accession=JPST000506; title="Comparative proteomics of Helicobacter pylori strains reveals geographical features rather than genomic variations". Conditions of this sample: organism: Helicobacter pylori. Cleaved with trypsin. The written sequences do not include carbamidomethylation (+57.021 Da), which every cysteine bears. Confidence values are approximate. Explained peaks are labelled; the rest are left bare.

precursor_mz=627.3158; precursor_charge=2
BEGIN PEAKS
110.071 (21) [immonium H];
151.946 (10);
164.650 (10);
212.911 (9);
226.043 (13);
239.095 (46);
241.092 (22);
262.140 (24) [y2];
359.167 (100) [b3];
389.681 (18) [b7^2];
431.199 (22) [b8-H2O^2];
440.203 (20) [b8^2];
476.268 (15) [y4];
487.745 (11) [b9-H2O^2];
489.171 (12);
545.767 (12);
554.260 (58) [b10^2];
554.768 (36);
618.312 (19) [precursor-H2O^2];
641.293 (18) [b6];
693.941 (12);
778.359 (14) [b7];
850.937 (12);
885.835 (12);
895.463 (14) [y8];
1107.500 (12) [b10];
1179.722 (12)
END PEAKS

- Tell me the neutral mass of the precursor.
  Using (m/z − 1.00728) × 2, the mass is 1252.617 Da.

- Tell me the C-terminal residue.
  K, lysine.

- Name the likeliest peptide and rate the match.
  RSDPNAHTLDK
Probability: 99%
Close rivals: -